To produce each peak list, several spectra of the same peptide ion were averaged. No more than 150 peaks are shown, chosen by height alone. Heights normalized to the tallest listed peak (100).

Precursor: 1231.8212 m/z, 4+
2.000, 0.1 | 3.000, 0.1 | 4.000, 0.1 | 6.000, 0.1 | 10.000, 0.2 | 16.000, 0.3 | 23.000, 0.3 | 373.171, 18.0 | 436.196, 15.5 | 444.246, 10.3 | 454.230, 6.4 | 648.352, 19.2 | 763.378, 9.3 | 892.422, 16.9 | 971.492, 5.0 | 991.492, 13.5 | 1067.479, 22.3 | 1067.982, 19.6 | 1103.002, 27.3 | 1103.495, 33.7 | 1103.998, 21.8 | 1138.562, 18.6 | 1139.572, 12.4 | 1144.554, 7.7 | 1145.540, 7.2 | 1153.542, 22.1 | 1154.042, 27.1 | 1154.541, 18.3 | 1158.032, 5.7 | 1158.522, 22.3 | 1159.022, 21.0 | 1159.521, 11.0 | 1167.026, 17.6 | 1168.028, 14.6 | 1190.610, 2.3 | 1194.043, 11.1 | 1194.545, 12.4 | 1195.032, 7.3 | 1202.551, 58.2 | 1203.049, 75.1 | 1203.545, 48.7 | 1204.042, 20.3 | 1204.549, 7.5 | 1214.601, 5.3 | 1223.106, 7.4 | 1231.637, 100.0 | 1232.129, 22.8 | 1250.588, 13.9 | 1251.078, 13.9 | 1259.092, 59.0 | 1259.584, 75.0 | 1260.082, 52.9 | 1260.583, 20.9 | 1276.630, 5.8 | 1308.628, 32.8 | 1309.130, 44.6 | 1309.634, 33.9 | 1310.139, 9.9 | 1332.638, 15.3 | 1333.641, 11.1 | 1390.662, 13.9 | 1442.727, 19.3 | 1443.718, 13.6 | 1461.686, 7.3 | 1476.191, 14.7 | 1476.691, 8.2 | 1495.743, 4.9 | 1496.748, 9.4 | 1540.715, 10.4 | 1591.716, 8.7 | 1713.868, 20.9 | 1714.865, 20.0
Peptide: VTDGVVTDEIHYLSAIEEGN[+0.9840]YVIAQAN[+0.9840]SN[+0.9840]LDEEGHFVEDLVTC[+57.0215]R (strong)
Theoretical neutral mass: 4923.2556 Da
Explained intensity: 17%
Bond coverage: 11 of 43
Source protein: DNA-directed RNA polymerase subunit beta (rpoB, P0A8V2)
Protein positions: 594-637
Peak labels:
ion	m/z
b_4	373.171
y_3	436.196
b_5-H2O	454.230
y_5	648.352
y_6	763.378
y_7	892.422
y_8	991.492
y_9	1138.562
y_9 iso1	1139.572
y_11	1332.638
y_11 iso1	1333.641
b_13	1442.727
b_13 iso1	1443.718
y_12	1461.686
b_16	1713.868
b_16 iso1	1714.865

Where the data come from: The sample originates from Escherichia coli. Fragmentation = HCD.